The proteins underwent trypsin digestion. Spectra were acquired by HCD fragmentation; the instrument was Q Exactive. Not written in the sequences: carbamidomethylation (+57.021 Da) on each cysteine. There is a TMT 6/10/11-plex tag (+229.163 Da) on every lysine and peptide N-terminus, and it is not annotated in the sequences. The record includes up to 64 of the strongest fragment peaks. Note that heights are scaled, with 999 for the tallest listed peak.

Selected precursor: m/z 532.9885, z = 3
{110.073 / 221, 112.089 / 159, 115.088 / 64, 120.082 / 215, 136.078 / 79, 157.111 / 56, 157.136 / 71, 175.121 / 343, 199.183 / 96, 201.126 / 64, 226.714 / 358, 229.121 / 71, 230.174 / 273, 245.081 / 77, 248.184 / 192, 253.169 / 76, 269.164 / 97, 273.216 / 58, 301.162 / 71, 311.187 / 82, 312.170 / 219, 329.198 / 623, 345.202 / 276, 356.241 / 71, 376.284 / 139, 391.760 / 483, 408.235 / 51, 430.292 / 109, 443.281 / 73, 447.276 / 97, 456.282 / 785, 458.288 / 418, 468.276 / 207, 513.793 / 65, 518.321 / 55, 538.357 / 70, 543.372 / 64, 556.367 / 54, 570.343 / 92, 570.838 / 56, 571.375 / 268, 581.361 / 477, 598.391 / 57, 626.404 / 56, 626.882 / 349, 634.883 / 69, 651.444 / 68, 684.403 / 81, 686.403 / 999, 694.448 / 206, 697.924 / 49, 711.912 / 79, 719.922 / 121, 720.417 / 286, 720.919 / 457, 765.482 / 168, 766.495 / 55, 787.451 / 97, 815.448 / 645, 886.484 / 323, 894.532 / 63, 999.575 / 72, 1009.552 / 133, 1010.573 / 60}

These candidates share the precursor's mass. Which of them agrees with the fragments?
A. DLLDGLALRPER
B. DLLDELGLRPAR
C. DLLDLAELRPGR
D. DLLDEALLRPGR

D

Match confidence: 99%
Fragment annotation:
imm R-NH3: 112.089
y1-H2O: 157.111
y1: 175.121
int. LD-CO: 201.126
int. LD: 229.121
tag ion: 230.174
int. DE: 245.081
y3-H2O: 311.187
y3-NH3: 312.170
y3: 329.198
b1: 345.202
y6++: 356.241
y7++: 391.760
a2: 430.292
y8-H2O++: 447.276
y8++: 456.282
b2: 458.288
y4-NH3: 468.276
y9++: 513.793
y10++: 570.343
y10++ iso1: 570.838
b3: 571.375
y5-NH3: 581.361
y5: 598.391
y11++: 626.882
b9++: 634.883
b4: 686.403
y6-NH3: 694.448
y7-NH3: 765.482
y7-NH3 iso1: 766.495
a5: 787.451
b5: 815.448
b6: 886.484
y8-NH3: 894.532
b7: 999.575
y9-NH3: 1009.552